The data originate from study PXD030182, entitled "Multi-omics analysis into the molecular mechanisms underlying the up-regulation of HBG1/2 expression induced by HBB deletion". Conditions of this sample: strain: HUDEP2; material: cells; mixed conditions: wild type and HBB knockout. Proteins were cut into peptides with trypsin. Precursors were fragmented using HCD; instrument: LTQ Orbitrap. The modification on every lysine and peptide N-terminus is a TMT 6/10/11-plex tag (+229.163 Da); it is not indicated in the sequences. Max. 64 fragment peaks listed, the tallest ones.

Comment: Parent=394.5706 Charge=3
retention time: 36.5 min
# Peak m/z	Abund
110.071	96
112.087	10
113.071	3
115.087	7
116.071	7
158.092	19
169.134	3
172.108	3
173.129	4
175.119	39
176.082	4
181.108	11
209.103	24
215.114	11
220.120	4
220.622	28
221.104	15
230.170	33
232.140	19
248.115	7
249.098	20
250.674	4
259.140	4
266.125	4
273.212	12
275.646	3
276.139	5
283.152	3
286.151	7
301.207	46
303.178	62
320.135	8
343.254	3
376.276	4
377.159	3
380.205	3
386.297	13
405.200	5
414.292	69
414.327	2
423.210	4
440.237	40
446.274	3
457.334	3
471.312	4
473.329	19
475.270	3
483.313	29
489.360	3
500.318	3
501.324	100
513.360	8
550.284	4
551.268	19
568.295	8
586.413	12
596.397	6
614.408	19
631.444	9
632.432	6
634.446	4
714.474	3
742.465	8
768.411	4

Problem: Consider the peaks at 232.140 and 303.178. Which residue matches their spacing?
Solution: A gap of 71.038 fits alanine (A), residue mass 71.037.

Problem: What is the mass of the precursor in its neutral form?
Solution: 1180.690 Da, i.e. (m/z − 1.00728) × 3.

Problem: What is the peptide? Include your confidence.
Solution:
1. ALSLQHAGR - firm

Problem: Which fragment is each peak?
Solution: 175.119 y(1); 232.140 y(2); 303.178 y(3); 440.237 y(4); 220.622 y(4)++; 568.295 y(5); 768.411 y(7); 301.207 b(1); 414.292 b(2); 501.324 b(3); 614.408 b(4); 742.465 b(5); 158.092 y(1)-NH3; 215.114 y(2)-NH3; 286.151 y(3)-NH3; 423.210 y(4)-NH3; 551.268 y(5)-NH3; 276.139 y(5)-NH3++; 483.313 b(3)-H2O; 596.397 b(4)-H2O; 273.212 a(1); 386.297 a(2); 473.329 a(3); 586.413 a(4); 714.474 a(5); 181.108 HA-CO internal; 209.103 HA internal; 266.125 QH internal; 110.071 imm. H; 112.087 imm. R-NH3; 230.170 cleaved tag

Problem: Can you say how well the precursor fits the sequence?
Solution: Taking 394.5699 as the calculated m/z, the error equals +1.7 ppm.

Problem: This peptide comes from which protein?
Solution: Alsin (ALS2, Q96Q42), residues 922 to 930.